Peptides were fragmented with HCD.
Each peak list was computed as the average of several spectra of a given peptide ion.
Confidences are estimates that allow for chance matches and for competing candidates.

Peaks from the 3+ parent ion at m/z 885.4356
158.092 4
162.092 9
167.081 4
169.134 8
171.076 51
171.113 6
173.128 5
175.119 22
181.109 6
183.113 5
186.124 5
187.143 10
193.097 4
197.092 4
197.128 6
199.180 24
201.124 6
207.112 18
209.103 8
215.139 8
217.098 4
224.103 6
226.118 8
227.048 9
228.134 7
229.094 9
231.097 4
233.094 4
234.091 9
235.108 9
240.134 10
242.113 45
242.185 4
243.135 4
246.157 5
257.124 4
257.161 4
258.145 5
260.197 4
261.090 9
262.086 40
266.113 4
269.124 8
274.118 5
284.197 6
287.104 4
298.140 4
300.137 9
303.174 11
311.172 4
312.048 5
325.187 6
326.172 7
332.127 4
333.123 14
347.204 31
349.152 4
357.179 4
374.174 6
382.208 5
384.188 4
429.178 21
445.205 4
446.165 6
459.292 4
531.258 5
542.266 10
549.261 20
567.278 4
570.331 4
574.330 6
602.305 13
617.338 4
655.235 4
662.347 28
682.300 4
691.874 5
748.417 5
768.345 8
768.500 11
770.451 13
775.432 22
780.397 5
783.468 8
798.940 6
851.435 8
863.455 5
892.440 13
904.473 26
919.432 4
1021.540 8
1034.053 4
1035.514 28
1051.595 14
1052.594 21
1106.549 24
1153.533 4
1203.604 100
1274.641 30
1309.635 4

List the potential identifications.
ALLFGAMMGARTC[Carbamidomethyl]APAMEIISDTAR
Match probability: 99%

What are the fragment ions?
m/z 1203.604: y11
m/z 347.204: y3
m/z 1274.641: y12
m/z 662.347: y6
m/z 1035.514: y9
m/z 904.473: y8
m/z 1106.549: y10
m/z 175.119: y1
m/z 775.432: y7
m/z 429.178: PAME internal
m/z 549.261: y5
m/z 333.123: TC[Carbamidomethyl]A internal
m/z 602.305: y11++
m/z 892.440: b9
m/z 240.134: APA internal
m/z 542.266: PAMEI internal
m/z 300.137: PAM internal
m/z 374.174: MEI internal
m/z 246.157: y2
m/z 531.258: y5-H2O
m/z 332.127: AME internal
m/z 158.092: y1-NH3
m/z 445.205: y4-NH3

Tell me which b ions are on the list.
b9.

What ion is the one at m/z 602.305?
You are looking at y11++ at m/z 602.305, which corresponds to the last 11 residues (PAMEIISDTAR), charge 2+.